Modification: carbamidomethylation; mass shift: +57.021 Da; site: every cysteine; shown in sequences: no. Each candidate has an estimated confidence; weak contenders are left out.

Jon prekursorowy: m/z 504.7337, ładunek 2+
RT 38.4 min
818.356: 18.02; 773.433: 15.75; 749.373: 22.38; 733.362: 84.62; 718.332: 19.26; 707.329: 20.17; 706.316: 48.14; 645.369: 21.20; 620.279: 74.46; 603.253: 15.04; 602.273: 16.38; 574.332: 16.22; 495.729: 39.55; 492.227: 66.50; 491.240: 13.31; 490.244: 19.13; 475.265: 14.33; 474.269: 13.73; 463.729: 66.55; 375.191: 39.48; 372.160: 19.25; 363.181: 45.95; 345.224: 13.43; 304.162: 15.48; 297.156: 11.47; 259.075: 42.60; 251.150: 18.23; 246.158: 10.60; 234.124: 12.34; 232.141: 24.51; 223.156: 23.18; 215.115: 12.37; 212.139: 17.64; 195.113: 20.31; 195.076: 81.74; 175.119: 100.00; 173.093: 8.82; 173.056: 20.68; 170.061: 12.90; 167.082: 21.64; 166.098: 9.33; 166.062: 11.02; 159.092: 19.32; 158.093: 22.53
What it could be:
  QM(ox)LQEMGR (firm, 99%)
Chemical formula: C39H69N13O14S2
Explained intensity: 45%
Cleavages seen: 6 of 7
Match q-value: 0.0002
Source protein: RNA polymerase sigma factor RpoD (rpoD, P26480)
Protein positions: 473-480
Organism: Pseudomonas aeruginosa
Measured neutral mass: 1007.453 Da
Fragment ions: 175.119 = y1, 232.141 = y2, 363.181 = y3, 492.227 = y4, 620.279 = y5, 733.362 = y6, 158.093 = y1-NH3, 215.115 = y2-NH3, 602.273 = y5-H2O, 603.253 = y5-NH3, 259.075 = b2-NH3, 372.160 = b3-NH3, 495.729 = precursor-H2O 2+

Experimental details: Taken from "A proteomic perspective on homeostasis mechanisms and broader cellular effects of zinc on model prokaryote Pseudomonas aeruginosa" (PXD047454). organism=Pseudomonas aeruginosa PAO1. Sample conditions: material: cells; medium: M9 minimal medium; time: 16 h (mid-log phase). The peptides result from digestion with trypsin. These spectra were measured on Q Exactive.